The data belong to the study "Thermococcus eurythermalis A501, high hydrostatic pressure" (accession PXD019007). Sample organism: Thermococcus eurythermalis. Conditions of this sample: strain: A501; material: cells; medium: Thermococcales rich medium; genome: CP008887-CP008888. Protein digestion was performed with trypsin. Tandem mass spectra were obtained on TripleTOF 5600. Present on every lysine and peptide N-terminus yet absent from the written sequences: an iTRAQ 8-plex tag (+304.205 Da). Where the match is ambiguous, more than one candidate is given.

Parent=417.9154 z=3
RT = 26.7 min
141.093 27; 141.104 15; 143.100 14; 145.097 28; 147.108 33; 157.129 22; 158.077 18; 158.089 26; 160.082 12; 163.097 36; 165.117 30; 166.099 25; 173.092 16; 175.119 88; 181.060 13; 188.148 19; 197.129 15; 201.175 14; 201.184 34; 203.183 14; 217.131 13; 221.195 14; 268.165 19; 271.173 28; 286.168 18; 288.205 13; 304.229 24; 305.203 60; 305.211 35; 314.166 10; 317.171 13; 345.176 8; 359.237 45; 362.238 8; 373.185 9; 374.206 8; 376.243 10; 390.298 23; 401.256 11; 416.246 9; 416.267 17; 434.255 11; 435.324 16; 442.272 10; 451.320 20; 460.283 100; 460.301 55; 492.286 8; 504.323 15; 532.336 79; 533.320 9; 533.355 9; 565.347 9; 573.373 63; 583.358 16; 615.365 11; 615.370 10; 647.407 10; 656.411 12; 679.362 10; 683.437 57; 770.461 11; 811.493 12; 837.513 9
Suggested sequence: LNM(ox)LTALR (99%)
Mods: oxidation on M3
Monoisotopic mass: 1250.7323 Da
Mass error: -6.4 ppm
Explained intensity: 36%
Cleavages seen: 6 of 7
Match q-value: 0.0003
Source protein: A-type ATP synthase subunit C (atpC, A0A097QSH2)
Taxon: Thermococcus eurythermalis
Measured neutral mass: 1250.724 Da
Stretches of unproven order: L1-N2
Peak identities: y1-NH3 (158.089) | y1 (175.119) | y2-NH3 (271.173) | y2 (288.205) | intact tag (305.211) | y3 (359.237) | a1 (390.298) | y4-H2O (442.272) | y4 (460.283) | b2 (532.336) | y5 (573.373) | b3-CH4SO (615.370) | b3 (679.362)